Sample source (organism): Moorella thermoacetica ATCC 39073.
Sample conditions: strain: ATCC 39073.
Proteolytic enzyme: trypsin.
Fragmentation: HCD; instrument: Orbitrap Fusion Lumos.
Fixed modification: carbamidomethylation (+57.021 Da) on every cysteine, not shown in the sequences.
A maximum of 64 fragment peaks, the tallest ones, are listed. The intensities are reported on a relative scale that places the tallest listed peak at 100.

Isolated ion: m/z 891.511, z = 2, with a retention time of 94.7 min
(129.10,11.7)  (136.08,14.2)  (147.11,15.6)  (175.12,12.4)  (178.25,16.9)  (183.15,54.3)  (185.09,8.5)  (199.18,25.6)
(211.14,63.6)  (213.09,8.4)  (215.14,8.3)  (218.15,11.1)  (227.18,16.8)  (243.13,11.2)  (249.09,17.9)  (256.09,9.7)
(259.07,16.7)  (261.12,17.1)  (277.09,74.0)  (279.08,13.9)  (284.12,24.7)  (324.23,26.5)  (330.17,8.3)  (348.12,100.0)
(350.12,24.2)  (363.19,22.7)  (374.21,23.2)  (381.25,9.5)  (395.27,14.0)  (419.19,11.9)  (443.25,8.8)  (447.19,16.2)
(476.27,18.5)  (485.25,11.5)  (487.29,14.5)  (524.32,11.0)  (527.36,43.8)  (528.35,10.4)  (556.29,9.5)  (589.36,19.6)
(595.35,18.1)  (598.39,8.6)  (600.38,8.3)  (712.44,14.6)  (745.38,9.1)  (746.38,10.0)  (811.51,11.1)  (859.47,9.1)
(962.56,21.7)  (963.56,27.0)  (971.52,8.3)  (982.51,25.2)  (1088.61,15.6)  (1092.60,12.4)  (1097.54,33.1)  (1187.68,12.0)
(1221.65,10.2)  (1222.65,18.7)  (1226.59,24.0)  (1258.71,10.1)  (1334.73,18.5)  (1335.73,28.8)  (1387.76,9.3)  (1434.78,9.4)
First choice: PLLAEAVNYVNAPLVAK [high]
Explained intensity: 30%
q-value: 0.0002
Order not fixed by the main ion series: P1-L2, N8-Y9, P13-V15
Ion assignments: [(147.11, "y1"), (218.15, "y2"), (527.36, "y5"), (598.39, "y6"), (712.44, "y7"), (811.51, "y8"), (1088.61, "y10"), (1187.68, "y11"), (1258.71, "y12"), (1387.76, "y13"), (211.14, "b2"), (324.23, "b3"), (395.27, "b4"), (595.35, "b6"), (971.52, "b9"), (129.10, "y1-H2O"), (183.15, "a2"), (381.25, "internal APLV"), (136.08, "imm Y")]